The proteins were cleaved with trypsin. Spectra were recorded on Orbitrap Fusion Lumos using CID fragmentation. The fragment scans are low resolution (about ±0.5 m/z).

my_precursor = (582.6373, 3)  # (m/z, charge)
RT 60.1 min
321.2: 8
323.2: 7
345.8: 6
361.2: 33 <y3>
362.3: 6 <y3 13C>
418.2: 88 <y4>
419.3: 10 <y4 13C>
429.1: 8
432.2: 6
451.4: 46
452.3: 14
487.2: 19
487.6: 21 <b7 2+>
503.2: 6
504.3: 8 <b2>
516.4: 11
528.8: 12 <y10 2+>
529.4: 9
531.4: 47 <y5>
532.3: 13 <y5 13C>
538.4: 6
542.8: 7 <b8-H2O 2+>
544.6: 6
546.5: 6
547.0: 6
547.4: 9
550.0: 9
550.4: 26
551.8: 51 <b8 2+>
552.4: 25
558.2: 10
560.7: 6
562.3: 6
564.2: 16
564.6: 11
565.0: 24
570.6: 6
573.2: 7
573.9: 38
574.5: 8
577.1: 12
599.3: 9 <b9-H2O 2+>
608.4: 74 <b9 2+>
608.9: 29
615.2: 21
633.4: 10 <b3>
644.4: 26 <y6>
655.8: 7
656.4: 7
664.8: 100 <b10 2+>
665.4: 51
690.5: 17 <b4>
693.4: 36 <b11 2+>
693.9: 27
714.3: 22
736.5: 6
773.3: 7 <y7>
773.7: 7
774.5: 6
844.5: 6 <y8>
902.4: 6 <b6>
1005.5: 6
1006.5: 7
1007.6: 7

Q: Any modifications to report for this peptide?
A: Yes, the peptide bears a TMTpro tag on the N-terminus.

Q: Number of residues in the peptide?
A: Its length is 14 residues.

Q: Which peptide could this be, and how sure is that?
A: [TMTpro]-AQEGPDAEIIGGER
Conf.: 99%

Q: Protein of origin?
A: Nucleolar pre-ribosomal-associated protein 1 (URB1, O60287), residues 622 to 635.